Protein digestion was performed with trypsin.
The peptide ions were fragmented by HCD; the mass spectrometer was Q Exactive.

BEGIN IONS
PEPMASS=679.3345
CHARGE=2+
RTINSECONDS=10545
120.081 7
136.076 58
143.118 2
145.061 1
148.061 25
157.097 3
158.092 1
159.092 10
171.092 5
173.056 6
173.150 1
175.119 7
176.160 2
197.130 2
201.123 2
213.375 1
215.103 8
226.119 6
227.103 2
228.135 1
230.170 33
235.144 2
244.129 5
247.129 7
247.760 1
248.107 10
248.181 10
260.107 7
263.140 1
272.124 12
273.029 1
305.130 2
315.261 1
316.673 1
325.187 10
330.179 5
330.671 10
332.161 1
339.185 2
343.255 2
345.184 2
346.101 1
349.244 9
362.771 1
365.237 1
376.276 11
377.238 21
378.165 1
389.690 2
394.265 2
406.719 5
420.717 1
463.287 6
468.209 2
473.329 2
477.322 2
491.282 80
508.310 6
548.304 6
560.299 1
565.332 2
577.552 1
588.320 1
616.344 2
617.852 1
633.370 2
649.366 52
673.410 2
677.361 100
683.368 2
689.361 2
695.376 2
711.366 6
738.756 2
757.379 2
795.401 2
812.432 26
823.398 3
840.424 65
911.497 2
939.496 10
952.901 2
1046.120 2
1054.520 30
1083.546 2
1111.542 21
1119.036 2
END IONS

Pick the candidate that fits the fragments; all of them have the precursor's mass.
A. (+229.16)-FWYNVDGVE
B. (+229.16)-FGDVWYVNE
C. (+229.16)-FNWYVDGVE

C

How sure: high
Peaks accounted for:
ion	m/z
F immonium	120.081
Y immonium	136.076
internal-DG-CO	145.061
y1	148.061
internal-GV	157.097
W immonium	159.092
internal-DG	173.056
internal-VD	215.103
tag ion	230.170
internal-YV-CO	235.144
y2	247.129
internal-YV	263.140
internal-VDG	272.124
a1	349.244
b1	377.238
internal-YVD	378.165
a2	463.287
b2	491.282
a3	649.366
b3	677.361
a4	812.432
b4-NH3	823.398
b4	840.424
a5	911.497
b5	939.496
b6	1054.520
a7	1083.546
b7	1111.542